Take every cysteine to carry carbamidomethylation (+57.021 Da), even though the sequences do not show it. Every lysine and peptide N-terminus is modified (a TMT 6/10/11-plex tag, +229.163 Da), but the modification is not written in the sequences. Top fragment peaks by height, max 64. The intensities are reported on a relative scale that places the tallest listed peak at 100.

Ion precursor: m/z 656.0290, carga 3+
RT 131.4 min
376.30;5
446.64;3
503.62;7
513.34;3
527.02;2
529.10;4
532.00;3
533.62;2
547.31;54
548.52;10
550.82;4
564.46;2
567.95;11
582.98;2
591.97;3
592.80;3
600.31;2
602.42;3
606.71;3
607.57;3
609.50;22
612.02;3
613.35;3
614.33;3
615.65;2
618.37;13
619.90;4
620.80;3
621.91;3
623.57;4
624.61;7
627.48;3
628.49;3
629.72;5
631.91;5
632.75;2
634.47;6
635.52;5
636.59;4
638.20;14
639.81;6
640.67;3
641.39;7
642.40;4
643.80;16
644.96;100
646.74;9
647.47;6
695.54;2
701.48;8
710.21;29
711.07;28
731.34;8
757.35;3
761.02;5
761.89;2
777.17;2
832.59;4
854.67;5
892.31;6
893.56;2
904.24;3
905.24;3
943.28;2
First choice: ALVTYDLETAIPSSTR
Estimated confidence: fairly confident
Chemical formula: C84[13C]4H145N20[15N]O29; Bond coverage: 5 of 15; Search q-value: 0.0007; Protein: Serine-protein kinase ATM (ATM, Q13315); Residues: 2045-2060; Taxon: Homo sapiens; Order not shown by the fragments: A1-V3, Y5-E8, A10-I11, P12-R16
Explained peaks: {"644.96": "b10-H2O++", "547.31": "y5", "710.21": "b11++", "609.50": "b9-H2O++", "618.37": "b9++", "567.95": "b8++", "731.34": "y7", "614.33": "b4", "513.34": "b3"}

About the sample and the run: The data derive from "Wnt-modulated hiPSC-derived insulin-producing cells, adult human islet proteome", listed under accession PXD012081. This one is from Homo sapiens. Recorded for this sample: run type: fraction series; material: hiPSC-derived pancreatic endocrine cells and adult pancreatic islets (mixed in TMT pool); extract: basic pH reversed-phase peptide fraction. Proteolytic enzyme: trypsin. MS instrument: Orbitrap Fusion | fragmentation: CID. Expect fragment mass errors of up to 0.5 m/z.